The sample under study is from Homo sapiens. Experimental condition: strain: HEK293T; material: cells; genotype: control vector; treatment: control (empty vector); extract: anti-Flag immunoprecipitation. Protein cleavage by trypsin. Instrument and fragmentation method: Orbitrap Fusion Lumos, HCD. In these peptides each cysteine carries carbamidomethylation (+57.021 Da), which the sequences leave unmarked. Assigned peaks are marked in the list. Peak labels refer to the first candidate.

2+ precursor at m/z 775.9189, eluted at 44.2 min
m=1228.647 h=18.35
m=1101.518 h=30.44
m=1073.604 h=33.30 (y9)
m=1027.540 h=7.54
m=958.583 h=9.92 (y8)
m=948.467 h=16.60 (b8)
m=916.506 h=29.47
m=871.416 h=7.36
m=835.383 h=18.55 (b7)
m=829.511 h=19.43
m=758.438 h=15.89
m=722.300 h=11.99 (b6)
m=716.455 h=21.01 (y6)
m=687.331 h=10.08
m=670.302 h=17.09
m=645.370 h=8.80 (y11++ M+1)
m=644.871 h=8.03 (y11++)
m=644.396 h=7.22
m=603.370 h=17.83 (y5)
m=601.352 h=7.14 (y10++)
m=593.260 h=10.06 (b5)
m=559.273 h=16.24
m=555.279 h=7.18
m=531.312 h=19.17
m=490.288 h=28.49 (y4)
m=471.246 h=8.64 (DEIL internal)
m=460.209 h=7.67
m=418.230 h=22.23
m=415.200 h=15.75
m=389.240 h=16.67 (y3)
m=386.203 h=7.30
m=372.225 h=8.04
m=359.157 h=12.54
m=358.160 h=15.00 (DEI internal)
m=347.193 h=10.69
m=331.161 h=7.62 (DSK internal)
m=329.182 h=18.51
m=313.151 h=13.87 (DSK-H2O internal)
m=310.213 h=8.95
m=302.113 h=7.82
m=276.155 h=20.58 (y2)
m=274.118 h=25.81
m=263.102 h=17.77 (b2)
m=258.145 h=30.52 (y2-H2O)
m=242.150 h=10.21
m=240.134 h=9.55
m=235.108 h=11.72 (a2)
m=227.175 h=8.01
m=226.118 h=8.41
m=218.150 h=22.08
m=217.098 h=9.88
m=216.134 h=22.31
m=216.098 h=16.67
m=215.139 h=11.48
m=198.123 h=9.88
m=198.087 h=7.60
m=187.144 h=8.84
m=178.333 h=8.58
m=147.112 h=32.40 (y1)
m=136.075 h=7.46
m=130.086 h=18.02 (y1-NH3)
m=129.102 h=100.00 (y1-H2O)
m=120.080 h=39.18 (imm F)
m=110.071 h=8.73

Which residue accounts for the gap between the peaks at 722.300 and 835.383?
The gap is 113.083, which matches leucine or isoleucine (L/I), residue mass 113.084.

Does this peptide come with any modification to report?
None.

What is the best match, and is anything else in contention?
FDSKDEILLTLEK
Conf.: 99%

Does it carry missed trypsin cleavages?
1 left uncut: after K4.

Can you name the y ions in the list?
y1, y2, y3, y4, y5, y6, y8, y9, y10 and y11.

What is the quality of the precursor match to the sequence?
The m/z should be 775.9192 in theory, so the error is -0.4 ppm.

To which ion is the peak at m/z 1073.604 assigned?
The peak at m/z 1073.604 is the ion y9, which here means the last 9 residues (DEILLTLEK), charge 1+.